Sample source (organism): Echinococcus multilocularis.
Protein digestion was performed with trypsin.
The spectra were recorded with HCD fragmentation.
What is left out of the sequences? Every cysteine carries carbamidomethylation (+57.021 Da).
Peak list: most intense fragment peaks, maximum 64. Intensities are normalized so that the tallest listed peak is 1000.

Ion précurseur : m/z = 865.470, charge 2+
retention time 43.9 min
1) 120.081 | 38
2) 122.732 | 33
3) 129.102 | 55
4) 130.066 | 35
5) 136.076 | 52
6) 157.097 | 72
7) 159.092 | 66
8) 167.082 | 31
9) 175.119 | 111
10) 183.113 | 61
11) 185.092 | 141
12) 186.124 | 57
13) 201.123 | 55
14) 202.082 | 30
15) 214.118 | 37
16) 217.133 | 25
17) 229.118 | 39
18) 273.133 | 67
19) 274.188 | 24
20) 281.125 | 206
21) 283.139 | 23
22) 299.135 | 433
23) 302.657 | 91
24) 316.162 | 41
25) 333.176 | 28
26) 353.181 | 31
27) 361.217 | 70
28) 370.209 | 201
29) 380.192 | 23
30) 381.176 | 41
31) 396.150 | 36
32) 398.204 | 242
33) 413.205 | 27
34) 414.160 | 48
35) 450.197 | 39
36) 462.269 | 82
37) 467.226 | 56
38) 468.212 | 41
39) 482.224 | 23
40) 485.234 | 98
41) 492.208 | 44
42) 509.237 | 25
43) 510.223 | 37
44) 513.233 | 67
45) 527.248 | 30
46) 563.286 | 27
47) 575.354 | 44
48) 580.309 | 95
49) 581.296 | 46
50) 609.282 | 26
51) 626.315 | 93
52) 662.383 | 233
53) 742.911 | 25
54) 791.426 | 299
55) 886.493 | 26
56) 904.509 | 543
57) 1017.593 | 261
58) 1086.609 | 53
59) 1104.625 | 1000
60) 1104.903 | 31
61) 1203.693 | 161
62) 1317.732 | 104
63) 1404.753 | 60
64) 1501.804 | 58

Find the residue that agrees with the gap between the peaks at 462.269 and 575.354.
A gap of 113.085 fits leucine or isoleucine (L/I), residue mass 113.084.

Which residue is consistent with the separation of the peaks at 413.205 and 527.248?
Subtraction gives 114.043, which matches the residue mass of asparagine (N) (114.043).

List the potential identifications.
LDPSNVSILESLTSVR [high]

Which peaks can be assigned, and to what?
mz,ion
1104.625,y10
904.509,y8
299.135,int(PSN)
791.426,y7
1017.593,y9
398.204,int(PSNV)
662.383,y6
281.125,int(PSN-H2O)
1203.693,y11
185.092,int(PS)
175.119,y1
1317.732,y12
485.234,int(PSNVS)
626.315,b6
462.269,y4
157.097,int(PS-CO)
361.217,y3
1404.753,y13
186.124,int(NV-CO)
201.123,a2
1086.609,y10-H2O
414.160,int(DPSN)
575.354,y5
229.118,b2
510.223,b5-NH3
214.118,int(NV)
167.082,int(PS-H2O)
202.082,int(SN)
527.248,b5
413.205,b4
609.282,b6-NH3
886.493,y8-H2O
509.237,b5-H2O
274.188,y2

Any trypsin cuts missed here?
There are none.